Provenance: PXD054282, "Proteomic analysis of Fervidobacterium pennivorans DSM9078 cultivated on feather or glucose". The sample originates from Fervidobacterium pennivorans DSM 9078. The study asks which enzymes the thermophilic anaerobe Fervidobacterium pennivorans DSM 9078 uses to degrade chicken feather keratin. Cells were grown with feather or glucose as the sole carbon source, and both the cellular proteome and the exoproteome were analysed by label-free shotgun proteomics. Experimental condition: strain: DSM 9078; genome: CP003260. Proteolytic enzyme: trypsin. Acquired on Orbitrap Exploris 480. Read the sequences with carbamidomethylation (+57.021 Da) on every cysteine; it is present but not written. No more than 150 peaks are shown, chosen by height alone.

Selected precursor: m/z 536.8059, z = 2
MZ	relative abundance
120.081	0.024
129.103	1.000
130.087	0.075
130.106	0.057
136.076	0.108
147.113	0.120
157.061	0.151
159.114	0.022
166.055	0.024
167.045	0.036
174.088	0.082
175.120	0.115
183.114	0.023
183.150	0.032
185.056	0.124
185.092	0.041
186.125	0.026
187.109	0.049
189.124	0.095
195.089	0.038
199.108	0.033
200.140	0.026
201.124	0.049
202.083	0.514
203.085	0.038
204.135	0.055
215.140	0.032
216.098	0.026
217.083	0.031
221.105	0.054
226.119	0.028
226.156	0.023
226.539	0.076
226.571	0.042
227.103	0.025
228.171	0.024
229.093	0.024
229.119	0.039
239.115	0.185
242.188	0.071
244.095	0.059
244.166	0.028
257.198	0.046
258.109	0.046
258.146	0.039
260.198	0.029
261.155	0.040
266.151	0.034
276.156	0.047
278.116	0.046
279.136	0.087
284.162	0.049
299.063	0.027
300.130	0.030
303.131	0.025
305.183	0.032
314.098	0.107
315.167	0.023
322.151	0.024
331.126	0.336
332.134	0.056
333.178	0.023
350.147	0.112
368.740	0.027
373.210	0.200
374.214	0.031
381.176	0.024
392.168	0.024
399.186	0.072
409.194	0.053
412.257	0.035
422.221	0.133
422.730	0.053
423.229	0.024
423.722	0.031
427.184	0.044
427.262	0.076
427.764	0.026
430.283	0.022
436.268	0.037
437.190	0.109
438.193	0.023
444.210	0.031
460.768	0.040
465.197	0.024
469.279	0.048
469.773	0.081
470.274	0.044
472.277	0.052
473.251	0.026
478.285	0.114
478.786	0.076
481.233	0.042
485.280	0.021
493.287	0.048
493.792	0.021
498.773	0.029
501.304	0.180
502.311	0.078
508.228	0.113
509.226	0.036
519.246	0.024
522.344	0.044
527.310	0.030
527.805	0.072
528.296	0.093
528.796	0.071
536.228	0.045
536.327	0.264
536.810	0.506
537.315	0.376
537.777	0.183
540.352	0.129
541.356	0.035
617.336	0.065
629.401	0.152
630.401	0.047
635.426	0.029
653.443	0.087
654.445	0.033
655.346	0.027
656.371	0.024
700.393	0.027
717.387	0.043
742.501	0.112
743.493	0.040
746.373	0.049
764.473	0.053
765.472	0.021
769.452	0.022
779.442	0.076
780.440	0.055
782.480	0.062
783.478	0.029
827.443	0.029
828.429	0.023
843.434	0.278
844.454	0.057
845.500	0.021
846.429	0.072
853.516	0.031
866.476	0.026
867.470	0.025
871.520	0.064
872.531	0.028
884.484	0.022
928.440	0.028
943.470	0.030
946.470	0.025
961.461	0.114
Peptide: SNELKKPSVA - confident, 99%
Mods: none; Precursor mass error: +4.5 ppm; Matched intensity: 28%; Backbone bonds with an ion: 8 of 9; Protein: Small ribosomal subunit biogenesis GTPase RsgA (rsgA, H9UEP7); Organism: Fervidobacterium pennivorans; Cleavage: one end was not made by the enzyme
Labelled peaks:
202.083: b2
331.126: b3
373.210: y4
501.304: y5
629.401: y6
185.056: b2-NH3
314.098: b3-NH3
189.124: y2
528.296: p-NH3 2+
174.088: a2
502.311: y5 13C
427.262: y8-H2O 2+
779.442: b7-H2O
527.805: p-H2O 2+
528.796: p-NH3 2+ 13C
871.520: y8
780.440: b7-H2O 13C
284.162: int. PSV
493.287: y9 2+
276.156: y3
630.401: y6 13C
427.184: b4-NH3
258.146: y3-H2O
203.085: b2 13C
436.268: y8 2+
412.257: int. KPSV
266.151: int. PSV-H2O
374.214: y4 13C
444.210: b4
853.516: y8-H2O
872.531: y8 13C
427.764: y8-H2O 2+ 13C
866.476: b8-H2O
303.131: a3
884.484: b8
493.792: y9 2+ 13C